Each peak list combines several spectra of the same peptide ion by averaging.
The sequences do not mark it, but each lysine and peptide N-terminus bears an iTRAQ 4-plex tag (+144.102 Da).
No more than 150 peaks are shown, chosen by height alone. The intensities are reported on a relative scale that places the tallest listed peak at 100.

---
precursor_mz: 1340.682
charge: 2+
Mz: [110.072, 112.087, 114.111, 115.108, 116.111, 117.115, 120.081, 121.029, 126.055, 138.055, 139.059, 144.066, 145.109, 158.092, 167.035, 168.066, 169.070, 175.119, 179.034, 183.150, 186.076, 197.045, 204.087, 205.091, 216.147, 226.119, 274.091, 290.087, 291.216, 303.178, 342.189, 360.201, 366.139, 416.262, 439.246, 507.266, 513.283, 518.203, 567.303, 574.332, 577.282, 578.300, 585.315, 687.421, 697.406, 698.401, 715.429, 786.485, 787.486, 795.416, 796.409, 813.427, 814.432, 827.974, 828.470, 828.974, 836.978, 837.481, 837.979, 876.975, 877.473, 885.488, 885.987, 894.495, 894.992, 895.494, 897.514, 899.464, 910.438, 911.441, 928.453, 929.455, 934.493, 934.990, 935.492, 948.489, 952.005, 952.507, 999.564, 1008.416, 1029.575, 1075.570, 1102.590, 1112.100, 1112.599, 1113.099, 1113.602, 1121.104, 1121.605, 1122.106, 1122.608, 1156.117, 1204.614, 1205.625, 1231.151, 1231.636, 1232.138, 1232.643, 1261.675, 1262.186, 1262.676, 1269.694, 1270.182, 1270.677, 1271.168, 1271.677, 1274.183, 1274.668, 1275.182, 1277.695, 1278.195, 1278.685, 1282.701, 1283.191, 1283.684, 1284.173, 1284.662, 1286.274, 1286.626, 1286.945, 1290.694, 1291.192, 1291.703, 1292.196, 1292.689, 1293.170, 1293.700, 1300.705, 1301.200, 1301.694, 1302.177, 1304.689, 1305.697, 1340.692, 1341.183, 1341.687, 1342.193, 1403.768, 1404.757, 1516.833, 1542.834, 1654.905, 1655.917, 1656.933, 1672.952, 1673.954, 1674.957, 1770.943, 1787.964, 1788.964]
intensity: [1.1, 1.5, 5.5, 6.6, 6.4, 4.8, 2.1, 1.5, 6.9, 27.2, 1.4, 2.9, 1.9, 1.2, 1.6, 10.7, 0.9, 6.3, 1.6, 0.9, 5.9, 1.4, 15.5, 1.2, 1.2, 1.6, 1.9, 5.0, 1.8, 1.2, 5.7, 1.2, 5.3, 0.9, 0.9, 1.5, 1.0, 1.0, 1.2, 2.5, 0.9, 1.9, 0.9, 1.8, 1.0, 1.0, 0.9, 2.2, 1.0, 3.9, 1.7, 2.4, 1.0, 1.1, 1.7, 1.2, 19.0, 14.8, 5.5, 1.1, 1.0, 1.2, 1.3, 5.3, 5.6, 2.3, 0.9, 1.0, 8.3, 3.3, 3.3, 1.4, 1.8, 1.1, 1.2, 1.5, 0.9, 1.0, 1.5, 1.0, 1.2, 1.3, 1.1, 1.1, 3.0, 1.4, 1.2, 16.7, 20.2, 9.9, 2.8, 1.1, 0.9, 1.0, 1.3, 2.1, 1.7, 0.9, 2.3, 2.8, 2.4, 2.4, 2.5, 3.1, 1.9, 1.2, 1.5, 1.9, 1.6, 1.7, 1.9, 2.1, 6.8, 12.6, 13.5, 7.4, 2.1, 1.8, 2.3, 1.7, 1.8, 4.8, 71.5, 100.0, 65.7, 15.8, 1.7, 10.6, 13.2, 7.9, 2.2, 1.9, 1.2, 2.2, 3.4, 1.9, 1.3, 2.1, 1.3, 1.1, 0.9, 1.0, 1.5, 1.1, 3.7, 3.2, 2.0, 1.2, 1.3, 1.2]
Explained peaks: y1 +R (175.119); y2 +Q (303.178); y3 +L (416.262); y5 +GT (574.332); y6 +L (687.421); y7 +V (786.485); y9 +NE (1029.575); y11 +FQ (1304.689); y12 +V (1403.768); y14 +IR (1672.952); y14^2 (836.978); y15 +D (1787.964); y15^2 (894.495); y16^2 +D (952.005); y19^2 +PQL (1121.104); y20^2 +S(ph) (1204.614); b1 +A (216.147); b8 (1008.416); y1-17 (158.092); y8-18 (897.514); y13-17 (1542.834); y14-17 (1655.917); y14-18^2 (827.974); y14-17^2 (828.470); y15-17 (1770.943); y15-18^2 (885.488); y19-18^2 (1112.100); y19-17^2 (1112.599); b3-98 (342.189); b4-98 (439.246); b5-98 (567.303); b7-98 (795.416); b8-98 (910.438); b16-98^2 (948.489); parent-98^2 (1291.703); parent^2 (1340.692); int PQ (226.119); R-17 immonium (112.087); F immonium (120.081); tag ion (145.109); reporter ion (114.111); reporter ion (115.108); reporter ion (116.111); reporter ion (117.115); y7 M+1 (787.486); b7-98 M+1 (796.409); y14-17^2 M+1 (828.974); y14^2 M+1 (837.481); y14^2 M+2 (837.979); y15-18^2 M+1 (885.987); y15^2 M+1 (894.992); y15^2 M+2 (895.494); b8-98 M+1 (911.441); y16^2 M+1 (952.507); y19-17^2 M+1 (1113.099); y19-17^2 M+2 (1113.602); y19^2 M+1 (1121.605); y19^2 M+2 (1122.106); y19^2 M+3 (1122.608); parent-98^2 M+1 (1292.196); parent-98^2 M+2 (1292.689); parent-98^2 M+3 (1293.170); y11 M+1 (1305.697); parent^2 M+1 (1341.183); parent^2 M+2 (1341.687); parent^2 M+3 (1342.193); y12 M+1 (1404.757); y14-17 M+1 (1656.933); y14 M+1 (1673.954); y14 M+2 (1674.957); y15 M+1 (1788.964)
Top candidate: AGS(ph)PQLDDIRVFQNEVLGTLQR
Est. probability: 0.99
Elemental formula: C110[13C]3H187N33[15N]O39P
Theoretical neutral mass: 2679.3503 Da
Bonds covered: 15 of 21
Protein's organism: Mus musculus
Order not fixed by the main ion series: P4-L6, I9-R10, F12-Q13, N14-E15, G18-T19

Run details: The sample under study is from Mus musculus. The fragmentation method was HCD.